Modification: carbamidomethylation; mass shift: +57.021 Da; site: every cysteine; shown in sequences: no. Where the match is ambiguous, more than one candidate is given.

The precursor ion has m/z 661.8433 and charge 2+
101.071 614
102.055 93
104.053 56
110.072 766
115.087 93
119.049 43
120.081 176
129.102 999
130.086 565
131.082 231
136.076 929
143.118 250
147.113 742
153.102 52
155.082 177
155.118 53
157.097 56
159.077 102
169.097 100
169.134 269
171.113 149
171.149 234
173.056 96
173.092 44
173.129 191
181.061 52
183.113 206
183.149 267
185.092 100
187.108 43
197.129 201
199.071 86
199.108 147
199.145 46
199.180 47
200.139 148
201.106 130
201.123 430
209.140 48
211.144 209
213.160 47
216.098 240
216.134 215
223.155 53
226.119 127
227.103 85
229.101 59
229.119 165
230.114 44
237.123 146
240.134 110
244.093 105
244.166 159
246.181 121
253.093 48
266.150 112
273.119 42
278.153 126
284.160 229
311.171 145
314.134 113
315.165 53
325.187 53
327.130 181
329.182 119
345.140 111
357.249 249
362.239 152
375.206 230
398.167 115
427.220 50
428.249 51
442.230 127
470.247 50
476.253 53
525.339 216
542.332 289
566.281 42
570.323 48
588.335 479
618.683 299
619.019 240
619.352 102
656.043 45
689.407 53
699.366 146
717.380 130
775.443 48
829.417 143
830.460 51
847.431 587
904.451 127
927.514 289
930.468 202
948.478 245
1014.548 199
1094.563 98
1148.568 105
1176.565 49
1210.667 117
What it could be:
1. EVISRFDTPMK	firm, 99%
Mods: none; Formula: C58H95N15O18S; Calculated mass: 1321.6700 Da; Error: +1.5 ppm; Share of listed intensity explained: 29%; Bond coverage: 5 of 10; Order not fixed by the main ion series: E1-V2, I3-D7
Annotation: y1 (147.113); y2 (278.153); y3 (375.206); y4 (476.253); y9 (1094.563); b2 (229.119); b7 (847.431); b8 (948.478); b10 (1176.565); y1-18 (129.102); y1-17 (130.086); b7-18 (829.417); b8-18 (930.468); a1 (102.055); a2 (201.123); internal-DTP (314.134); imm M (104.053); imm F (120.081)

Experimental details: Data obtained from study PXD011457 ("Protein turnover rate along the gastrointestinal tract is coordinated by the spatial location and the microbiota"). The sample under study is from Mus musculus. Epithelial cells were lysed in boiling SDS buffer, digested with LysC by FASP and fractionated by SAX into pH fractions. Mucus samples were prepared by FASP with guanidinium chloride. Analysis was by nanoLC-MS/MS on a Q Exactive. Experimental condition: fraction: SAX fraction pH 11. Fragmentation method: HCD.